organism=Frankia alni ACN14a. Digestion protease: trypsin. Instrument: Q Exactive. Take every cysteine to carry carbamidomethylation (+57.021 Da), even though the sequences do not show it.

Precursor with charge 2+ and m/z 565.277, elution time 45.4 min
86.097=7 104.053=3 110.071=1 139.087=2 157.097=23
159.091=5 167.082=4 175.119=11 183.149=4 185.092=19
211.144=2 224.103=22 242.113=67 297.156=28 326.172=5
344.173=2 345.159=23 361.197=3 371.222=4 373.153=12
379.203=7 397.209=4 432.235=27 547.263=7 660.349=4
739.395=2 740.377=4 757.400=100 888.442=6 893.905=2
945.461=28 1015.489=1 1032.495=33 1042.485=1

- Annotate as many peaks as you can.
  - y_1 +R, 175.119
- y_2 +W, 361.197
- y_3 +A, 432.235
- y_4 +D, 547.263
- y_5 +I, 660.349
- y_6 +P, 757.400
- y_6++, 379.203
- y_7 +M, 888.442
- y_8 +G, 945.461
- y_9 +S, 1032.495
- b_2 +PS, 185.092
- b_3 +G, 242.113
- b_4 +M, 373.153
- y_2-NH3, 344.173
- y_6-H2O, 739.395
- y_6-NH3, 740.377
- b_2-H2O, 167.082
- b_3-H2O, 224.103
- a_2, 157.097
- a_4, 345.159
- internal PI-CO, 183.149
- internal PI, 211.144
- internal PID, 326.172
- internal PIDA, 397.209
- imm. L/I, 86.097
- imm. M, 104.053
- imm. W, 159.091

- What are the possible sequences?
  PSGMPIDAWR, confident, 99%

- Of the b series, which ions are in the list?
  b2, b3 and b4.

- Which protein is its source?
  Molecular chaperone Hsp18 (Small heat shock protein) (Hsp18, Q0RIJ5), residues 28 to 37.